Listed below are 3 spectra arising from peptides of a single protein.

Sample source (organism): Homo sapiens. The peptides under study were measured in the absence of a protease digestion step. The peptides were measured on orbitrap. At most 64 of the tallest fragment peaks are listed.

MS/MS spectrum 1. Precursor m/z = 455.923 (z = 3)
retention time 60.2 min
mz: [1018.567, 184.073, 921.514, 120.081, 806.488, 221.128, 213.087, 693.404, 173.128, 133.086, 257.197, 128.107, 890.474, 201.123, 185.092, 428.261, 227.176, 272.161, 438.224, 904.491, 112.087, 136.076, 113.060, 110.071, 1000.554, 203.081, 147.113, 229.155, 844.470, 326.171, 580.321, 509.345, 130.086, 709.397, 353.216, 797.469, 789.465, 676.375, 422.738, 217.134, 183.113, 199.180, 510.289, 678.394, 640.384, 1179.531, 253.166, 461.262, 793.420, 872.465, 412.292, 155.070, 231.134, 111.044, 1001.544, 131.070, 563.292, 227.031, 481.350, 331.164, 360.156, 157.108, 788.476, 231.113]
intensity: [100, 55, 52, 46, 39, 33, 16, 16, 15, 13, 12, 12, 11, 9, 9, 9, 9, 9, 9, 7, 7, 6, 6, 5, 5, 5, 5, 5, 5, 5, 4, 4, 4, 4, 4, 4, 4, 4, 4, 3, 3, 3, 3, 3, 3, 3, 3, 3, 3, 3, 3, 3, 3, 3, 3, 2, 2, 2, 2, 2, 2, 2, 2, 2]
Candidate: VTFPDIIRNYK
Probability: 99%
Not ruled out: none
Ions assigned:
  112.087 imm R-NH3
  120.081 imm F
  130.086 y1-NH3
  136.076 imm Y
  147.113 y1
  173.128 a2
  183.113 b2-H2O
  185.092 PD-CO internal
  199.180 II-CO internal
  201.123 b2
  213.087 PD internal
  227.176 II internal
  326.171 PDI internal
  360.156 FPD internal
  461.262 y7(2+)
  563.292 y4-NH3
  580.321 y4
  676.375 y5-NH3
  693.404 y5
  709.397 PDIIRN internal
  789.465 y6-NH3
  806.488 y6
  904.491 y7-NH3
  921.514 y7
  1000.554 y8-H2O
  1001.544 y8-NH3
  1018.567 y8

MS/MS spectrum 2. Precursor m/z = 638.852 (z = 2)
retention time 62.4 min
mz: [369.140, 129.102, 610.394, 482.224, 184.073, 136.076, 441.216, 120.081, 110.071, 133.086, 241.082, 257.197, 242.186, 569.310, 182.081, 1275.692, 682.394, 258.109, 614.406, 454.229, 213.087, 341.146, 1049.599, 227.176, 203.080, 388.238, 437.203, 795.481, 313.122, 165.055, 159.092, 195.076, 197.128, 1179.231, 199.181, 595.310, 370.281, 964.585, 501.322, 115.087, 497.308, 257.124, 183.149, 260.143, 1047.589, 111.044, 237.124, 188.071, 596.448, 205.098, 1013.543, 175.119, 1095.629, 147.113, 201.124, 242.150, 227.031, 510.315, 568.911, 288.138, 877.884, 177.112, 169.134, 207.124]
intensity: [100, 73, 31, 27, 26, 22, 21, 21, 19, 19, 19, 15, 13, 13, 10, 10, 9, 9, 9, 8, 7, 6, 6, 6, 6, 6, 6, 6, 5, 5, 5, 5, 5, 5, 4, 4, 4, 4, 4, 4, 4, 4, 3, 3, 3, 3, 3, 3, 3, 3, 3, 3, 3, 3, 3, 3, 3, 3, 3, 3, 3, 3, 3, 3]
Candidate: [Gln->pyro-Glu]-QEQLLLKKMY
Probability: 99%
Not ruled out: none
Ions assigned:
  136.076 imm Y
  182.081 y1
  213.087 a2
  241.082 b2
  313.122 y2
  341.146 a3
  369.140 b3
  370.281 LKK internal
  388.238 KKM internal
  441.216 y3
  454.229 a4
  482.224 b4
  501.322 LKKM internal
  569.310 y4
  595.310 b5
  682.394 y5
  795.481 y6
  964.585 b8
  1095.629 b9

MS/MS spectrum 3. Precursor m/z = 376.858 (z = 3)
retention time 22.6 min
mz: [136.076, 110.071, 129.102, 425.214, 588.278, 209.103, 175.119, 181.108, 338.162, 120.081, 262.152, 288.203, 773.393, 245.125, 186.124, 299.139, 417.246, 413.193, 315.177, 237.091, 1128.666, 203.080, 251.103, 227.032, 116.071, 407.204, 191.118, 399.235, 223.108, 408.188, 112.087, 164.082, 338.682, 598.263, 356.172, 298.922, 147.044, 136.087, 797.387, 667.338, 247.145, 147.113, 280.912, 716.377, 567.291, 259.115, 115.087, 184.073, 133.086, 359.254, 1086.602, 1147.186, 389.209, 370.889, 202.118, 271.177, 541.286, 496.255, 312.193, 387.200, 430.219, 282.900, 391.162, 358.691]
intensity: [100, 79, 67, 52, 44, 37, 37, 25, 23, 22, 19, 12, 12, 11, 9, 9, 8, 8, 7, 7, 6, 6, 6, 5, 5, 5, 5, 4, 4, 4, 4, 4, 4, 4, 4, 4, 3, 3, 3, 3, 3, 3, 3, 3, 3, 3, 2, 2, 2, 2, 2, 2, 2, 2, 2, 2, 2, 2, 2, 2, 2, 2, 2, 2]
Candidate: HAFGKYYSR
Probability: 99%
Not ruled out: none
Ions assigned:
  110.071 imm H
  112.087 imm R-NH3
  120.081 imm F
  136.076 imm Y
  175.119 y1
  181.108 a2
  186.124 GK internal
  209.103 b2
  223.108 YS-CO internal
  245.125 y2-NH3
  251.103 YS internal
  262.152 y2
  338.162 b3-H2O
  356.172 b3
  358.691 y5(2+)
  387.200 y6(2+)
  407.204 y3-H2O
  408.188 y3-NH3
  413.193 b4
  425.214 y3
  496.255 y8(2+)
  541.286 b5
  588.278 y4
  716.377 y5
  773.393 y6

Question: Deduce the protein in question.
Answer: Signal transducer and activator of transcription 1-alpha/beta (STAT1, P42224).

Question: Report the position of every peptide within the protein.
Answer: QEQLLLKKMY (194-203), VTFPDIIRNYK (642-652), HAFGKYYSR (675-683).

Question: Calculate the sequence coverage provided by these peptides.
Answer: They account for 30 of the protein's 750 residues (4%).